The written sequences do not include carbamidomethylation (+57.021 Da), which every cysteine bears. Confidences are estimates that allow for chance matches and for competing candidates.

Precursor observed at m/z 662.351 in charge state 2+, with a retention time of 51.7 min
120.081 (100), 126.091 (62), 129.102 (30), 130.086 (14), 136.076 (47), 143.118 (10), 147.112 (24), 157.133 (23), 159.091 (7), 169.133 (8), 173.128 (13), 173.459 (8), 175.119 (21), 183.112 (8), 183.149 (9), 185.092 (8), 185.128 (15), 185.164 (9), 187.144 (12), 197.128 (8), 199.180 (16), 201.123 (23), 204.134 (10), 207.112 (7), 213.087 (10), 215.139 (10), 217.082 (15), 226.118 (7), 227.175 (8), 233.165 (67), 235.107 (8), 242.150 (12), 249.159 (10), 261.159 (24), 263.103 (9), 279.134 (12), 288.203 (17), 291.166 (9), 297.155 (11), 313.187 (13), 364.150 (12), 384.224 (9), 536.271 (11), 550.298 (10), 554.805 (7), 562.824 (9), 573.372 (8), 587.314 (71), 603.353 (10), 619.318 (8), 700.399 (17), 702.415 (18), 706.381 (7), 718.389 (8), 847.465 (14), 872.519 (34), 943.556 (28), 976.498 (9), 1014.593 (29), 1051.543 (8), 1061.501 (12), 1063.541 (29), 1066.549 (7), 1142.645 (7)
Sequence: FLSEFLPAQSGK
Probability: 99%
PTMs: none | Chemical formula: C62H94N14O18 | Share of listed intensity explained: 39% | Cleavages seen: 7 of 11 | Measured neutral mass: 1322.687 Da
Peak labels: 120.081 = imm F; 129.102 = y1-H2O+; 130.086 = y1-NH3+; 147.112 = y1+; 204.134 = y2+; 233.165 = a2+; 261.159 = b2+; 291.166 = y3+; 297.155 = int. PAQ; 364.150 = int. SEF; 587.314 = y6+; 700.399 = y7+; 847.465 = y8+; 1063.541 = y10+

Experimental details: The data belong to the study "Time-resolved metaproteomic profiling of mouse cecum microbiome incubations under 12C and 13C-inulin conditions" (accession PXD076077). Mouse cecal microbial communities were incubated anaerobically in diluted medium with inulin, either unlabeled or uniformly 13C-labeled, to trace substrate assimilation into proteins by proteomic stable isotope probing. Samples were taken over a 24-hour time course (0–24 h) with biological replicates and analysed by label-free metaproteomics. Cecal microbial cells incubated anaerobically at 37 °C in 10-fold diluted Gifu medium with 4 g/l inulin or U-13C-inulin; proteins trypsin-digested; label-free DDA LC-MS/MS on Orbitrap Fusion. The proteins were cleaved with trypsin. Instrument and fragmentation method: Orbitrap Fusion, HCD.